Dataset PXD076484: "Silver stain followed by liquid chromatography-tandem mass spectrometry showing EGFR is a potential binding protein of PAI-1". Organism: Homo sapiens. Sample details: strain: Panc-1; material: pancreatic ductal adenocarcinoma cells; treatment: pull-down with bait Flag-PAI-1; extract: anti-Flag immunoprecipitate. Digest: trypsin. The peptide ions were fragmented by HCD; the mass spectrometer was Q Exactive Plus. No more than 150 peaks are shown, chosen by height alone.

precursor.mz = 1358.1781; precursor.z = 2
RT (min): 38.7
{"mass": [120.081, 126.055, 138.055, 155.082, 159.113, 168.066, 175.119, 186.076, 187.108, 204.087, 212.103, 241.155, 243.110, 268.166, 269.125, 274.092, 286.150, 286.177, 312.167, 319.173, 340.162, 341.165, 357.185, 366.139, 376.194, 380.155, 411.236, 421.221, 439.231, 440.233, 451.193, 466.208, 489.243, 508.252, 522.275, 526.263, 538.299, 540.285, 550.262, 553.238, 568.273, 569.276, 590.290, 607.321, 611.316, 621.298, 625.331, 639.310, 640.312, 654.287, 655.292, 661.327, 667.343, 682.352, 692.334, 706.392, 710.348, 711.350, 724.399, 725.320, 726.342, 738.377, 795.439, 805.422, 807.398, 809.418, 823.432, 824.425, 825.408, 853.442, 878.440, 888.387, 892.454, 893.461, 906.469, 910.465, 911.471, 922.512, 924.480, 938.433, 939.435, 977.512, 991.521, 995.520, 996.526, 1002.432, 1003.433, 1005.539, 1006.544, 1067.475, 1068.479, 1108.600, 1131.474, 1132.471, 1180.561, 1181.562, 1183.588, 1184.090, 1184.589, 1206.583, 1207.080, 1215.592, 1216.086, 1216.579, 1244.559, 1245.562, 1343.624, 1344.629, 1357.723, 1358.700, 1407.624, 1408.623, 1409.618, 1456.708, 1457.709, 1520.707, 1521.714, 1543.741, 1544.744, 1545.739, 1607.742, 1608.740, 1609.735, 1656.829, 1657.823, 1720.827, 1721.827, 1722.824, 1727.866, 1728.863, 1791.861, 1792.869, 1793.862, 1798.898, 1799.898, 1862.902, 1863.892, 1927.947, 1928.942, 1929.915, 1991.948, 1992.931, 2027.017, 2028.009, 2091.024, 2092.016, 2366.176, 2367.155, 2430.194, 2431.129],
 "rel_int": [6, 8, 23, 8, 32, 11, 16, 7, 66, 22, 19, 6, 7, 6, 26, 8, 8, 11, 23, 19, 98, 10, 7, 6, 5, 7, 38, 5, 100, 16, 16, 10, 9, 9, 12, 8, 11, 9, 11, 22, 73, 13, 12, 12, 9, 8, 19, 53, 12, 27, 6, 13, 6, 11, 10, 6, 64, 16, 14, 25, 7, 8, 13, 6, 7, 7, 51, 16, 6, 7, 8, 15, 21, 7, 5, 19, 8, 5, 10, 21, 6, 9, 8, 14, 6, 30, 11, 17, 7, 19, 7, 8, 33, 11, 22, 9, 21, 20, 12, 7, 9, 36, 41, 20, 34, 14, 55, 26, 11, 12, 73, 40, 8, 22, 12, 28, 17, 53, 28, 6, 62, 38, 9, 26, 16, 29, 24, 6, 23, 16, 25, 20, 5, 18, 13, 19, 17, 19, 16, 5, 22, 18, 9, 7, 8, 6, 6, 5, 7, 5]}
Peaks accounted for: 175.119 [y1]; 319.173 [y3]; 466.208 [y4]; 553.238 [y5]; 654.287 [y6]; 725.320 [y7]; 888.387 [y8]; 1002.432 [y9]; 1131.474 [y10]; 1244.559 [y11]; 1407.624 [y12]; 1520.707 [y13]; 1607.742 [y14]; 1720.827 [y15]; 1791.861 [y16]; 1862.902 [y17]; 1991.948 [y18]; 2091.024 [y19]; 1215.592 [y24++]; 187.108 [b2]; 286.177 [b3]; 625.331 [b8]; 724.399 [b9]; 853.442 [b10]; 924.480 [b11]; 995.520 [b12]; 1108.600 [b13]; 489.243 [y5-CH4SO]; 590.290 [y6-CH4SO]; 661.327 [y7-CH4SO]; 938.433 [y9-CH4SO]; 1067.475 [y10-CH4SO]; 1180.561 [y11-CH4SO]; 1343.624 [y12-CH4SO]; 1456.708 [y13-CH4SO]; 1543.741 [y14-CH4SO]; 1656.829 [y15-CH4SO]; 1727.866 [y16-CH4SO]; 1798.898 [y17-CH4SO]; 1927.947 [y18-CH4SO]; 2027.017 [y19-CH4SO]; 2366.176 [y24-CH4SO]; 1183.588 [y24-CH4SO++]; 1206.583 [y24-H2O++]; 268.166 [b3-H2O]; 607.321 [b8-H2O]; 706.392 [b9-H2O]; 906.469 [b11-H2O]; 977.512 [b12-H2O]; 159.113 [a2]; 212.103 [int(PGG)]; 243.110 [int(GGGA)]; 269.125 [int(PGGG)]; 340.162 [int(PGGGA)]; 439.231 [int(PGGGAV)]; 341.165 [int(PGGGA) iso1]; 440.233 [int(PGGGAV) iso1]; 655.292 [y6 iso1]; 939.435 [y9-CH4SO iso1]; 996.526 [b12 iso1]; 1003.433 [y9 iso1]; 1068.479 [y10-CH4SO iso1]; 1132.471 [y10 iso1]; 1181.562 [y11-CH4SO iso1]; 1184.090 [y24-CH4SO++ iso1]; 1184.589 [y24-CH4SO++ iso2]; 1207.080 [y24-H2O++ iso1]; 1216.086 [y24++ iso1]; 1216.579 [y24++ iso2]; 1245.562 [y11 iso1]; 1344.629 [y12-CH4SO iso1]; 1408.623 [y12 iso1]; 1409.618 [y12 iso2]; 1457.709 [y13-CH4SO iso1]; 1521.714 [y13 iso1]; 1544.744 [y14-CH4SO iso1]; 1545.739 [y14-CH4SO iso2]; 1608.740 [y14 iso1]; 1609.735 [y14 iso2]; 1657.823 [y15-CH4SO iso1]; 1721.827 [y15 iso1]; 1722.824 [y15 iso2]; 1728.863 [y16-CH4SO iso1]; 1792.869 [y16 iso1]; 1793.862 [y16 iso2]; 1799.898 [y17-CH4SO iso1]; 1863.892 [y17 iso1]; 1928.942 [y18-CH4SO iso1]; 2028.009 [y19-CH4SO iso1]; 2092.016 [y19 iso1]
Putative IDs:
* SVVPGGGAVEAALSIYLENYATSM(ox)GSR | 0.90
Chemical formula: C117H187N31O41S
Monoisotopic mass: 2714.3221 Da
Precursor mass error: +7.2 ppm
Explained intensity: 69%
Bonds covered: 20 of 26
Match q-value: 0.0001
Source protein: T-complex protein 1 subunit alpha (TCP1, P17987)